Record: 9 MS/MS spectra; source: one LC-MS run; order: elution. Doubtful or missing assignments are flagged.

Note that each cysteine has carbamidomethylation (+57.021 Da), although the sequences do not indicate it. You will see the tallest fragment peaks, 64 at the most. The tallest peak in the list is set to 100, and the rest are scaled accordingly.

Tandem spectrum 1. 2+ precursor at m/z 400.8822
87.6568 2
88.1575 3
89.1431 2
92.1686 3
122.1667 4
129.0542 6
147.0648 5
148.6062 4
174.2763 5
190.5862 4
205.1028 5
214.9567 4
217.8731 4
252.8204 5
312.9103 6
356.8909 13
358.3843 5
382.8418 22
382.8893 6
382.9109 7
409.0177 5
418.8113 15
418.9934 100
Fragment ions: none
Candidates, best first: no peptide assigned
Measured neutral mass: 799.750 Da

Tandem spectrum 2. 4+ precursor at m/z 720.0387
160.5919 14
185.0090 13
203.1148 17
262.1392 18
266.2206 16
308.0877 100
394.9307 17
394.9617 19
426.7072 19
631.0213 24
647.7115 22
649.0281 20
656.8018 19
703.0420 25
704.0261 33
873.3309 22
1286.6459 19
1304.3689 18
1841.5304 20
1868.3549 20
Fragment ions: none
Candidates, best first: no peptide assigned
Measured neutral mass: 2876.126 Da

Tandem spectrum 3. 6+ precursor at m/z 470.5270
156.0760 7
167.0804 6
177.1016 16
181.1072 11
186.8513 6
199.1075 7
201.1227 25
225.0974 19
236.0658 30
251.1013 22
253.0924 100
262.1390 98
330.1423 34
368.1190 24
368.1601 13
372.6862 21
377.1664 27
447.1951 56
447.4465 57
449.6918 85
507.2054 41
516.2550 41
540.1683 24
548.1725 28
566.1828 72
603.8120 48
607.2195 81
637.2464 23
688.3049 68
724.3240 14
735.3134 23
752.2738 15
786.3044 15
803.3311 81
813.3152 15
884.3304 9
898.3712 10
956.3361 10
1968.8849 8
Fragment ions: none
Candidates, best first: no reliable match
Measured neutral mass: 2817.118 Da

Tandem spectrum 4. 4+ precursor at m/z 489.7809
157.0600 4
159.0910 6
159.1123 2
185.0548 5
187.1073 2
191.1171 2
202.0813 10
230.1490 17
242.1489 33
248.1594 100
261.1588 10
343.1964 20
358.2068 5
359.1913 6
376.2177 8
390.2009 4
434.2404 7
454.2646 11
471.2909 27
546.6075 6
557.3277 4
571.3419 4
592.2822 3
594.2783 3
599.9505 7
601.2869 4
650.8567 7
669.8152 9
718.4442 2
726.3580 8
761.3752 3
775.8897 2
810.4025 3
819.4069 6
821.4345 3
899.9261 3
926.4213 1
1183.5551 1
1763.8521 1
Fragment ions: none
Candidates, best first: unidentified
Measured neutral mass: 1955.094 Da

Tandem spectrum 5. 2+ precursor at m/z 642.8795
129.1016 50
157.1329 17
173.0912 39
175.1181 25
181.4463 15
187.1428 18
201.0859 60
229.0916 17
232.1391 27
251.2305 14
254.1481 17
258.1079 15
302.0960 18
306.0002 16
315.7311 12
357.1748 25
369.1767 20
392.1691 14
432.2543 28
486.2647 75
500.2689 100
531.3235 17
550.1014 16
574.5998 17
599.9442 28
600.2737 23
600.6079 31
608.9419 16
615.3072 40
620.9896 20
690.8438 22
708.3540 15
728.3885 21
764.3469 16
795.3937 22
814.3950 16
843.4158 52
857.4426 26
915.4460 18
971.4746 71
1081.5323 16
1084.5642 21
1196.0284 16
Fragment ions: none
Candidates, best first: no confident match
Measured neutral mass: 1283.744 Da

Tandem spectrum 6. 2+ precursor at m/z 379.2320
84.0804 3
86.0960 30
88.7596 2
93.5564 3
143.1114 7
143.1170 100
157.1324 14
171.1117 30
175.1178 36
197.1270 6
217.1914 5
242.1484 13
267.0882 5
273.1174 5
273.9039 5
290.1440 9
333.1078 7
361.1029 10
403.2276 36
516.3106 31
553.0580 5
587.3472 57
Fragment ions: y1 175.1178 | y2 290.1440 | y3 403.2276 | y4 516.3106 | y5 587.3472 | b2 171.1117 | b3 242.1484 | y2-NH3 273.1174 | a2 143.1170 | imm. L/I 86.0960
Candidates, best first:
* AVALLDR [likely, 80%]
* anything else [long shot, 20%]
Measured neutral mass: 756.449 Da

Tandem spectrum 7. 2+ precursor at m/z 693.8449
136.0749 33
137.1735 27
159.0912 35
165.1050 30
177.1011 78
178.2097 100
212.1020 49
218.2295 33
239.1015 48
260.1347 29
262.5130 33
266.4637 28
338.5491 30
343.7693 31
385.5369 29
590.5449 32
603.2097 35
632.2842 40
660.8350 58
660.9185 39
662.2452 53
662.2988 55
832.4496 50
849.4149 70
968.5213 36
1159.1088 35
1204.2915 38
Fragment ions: none
Candidates, best first: no confident match
Measured neutral mass: 1385.675 Da

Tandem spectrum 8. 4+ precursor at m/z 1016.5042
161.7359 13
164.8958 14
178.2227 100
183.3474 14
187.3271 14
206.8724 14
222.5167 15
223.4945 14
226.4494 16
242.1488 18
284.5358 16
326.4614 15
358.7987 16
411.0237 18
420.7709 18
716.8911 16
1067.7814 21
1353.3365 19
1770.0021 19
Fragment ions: none
Candidates, best first: no peptide assigned
Measured neutral mass: 4061.988 Da

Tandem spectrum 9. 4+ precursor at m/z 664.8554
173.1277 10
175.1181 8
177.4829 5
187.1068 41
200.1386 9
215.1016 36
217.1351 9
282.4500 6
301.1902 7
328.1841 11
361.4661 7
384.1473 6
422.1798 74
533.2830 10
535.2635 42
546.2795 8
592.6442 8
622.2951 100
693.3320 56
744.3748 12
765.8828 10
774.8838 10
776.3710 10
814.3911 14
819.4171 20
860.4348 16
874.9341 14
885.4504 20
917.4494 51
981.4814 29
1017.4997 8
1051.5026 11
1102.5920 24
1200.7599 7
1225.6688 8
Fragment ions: none
Candidates, best first: unidentified
Measured neutral mass: 2655.392 Da

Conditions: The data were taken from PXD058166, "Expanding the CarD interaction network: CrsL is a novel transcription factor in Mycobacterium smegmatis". The sample material stems from Mycolicibacterium smegmatis. Sample details: material: cells; genotype: CarD-FLAG; treatment: anhydrotetracycline induction; dose: 1 ng/mL anhydrotetracycline; time: exponential phase (6 h); medium: Middlebrook 7H9 with 0.2% glycerol and 0.05% Tween 80; extract: anti-FLAG immunoprecipitation eluate. Digestion protease: trypsin. Note that the data were acquired on Orbitrap Fusion Lumos with HCD fragmentation.